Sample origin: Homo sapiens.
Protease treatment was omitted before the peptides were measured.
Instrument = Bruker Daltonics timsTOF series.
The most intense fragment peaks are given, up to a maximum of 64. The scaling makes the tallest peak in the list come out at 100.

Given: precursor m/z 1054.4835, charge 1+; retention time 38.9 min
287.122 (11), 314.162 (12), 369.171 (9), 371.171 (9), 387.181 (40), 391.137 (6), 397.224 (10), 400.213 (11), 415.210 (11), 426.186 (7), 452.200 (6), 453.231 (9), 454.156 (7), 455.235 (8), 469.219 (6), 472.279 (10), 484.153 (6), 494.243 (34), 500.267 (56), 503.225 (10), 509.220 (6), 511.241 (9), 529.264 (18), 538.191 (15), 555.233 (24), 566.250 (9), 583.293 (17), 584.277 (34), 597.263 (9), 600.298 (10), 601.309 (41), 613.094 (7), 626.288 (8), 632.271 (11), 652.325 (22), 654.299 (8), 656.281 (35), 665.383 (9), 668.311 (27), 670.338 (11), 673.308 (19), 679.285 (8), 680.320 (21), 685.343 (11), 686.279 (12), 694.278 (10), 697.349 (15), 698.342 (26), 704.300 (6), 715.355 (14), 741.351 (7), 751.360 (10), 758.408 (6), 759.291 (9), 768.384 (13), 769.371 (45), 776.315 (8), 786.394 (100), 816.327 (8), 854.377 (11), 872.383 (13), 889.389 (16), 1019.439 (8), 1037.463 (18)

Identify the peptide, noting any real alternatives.
SVAEITNACF
Assignment confidence: 99%
Lower-ranked matches: none

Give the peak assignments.
454.156 = y4, 555.233 = y5, 668.311 = y6, 387.181 = b4, 500.267 = b5, 601.309 = b6, 715.355 = b7, 786.394 = b8, 889.389 = b9, 538.191 = y5-NH3, 583.293 = b6-H2O, 697.349 = b7-H2O, 698.342 = b7-NH3, 768.384 = b8-H2O, 769.371 = b8-NH3, 872.383 = b9-NH3, 472.279 = a5, 758.408 = a8, 1037.463 = p-NH3, 400.213 = int ITNA, 415.210 = int AEIT

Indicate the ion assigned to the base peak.
m/z 786.394 is identified as b8, representing the first 8 residues (SVAEITNA), charge 1+.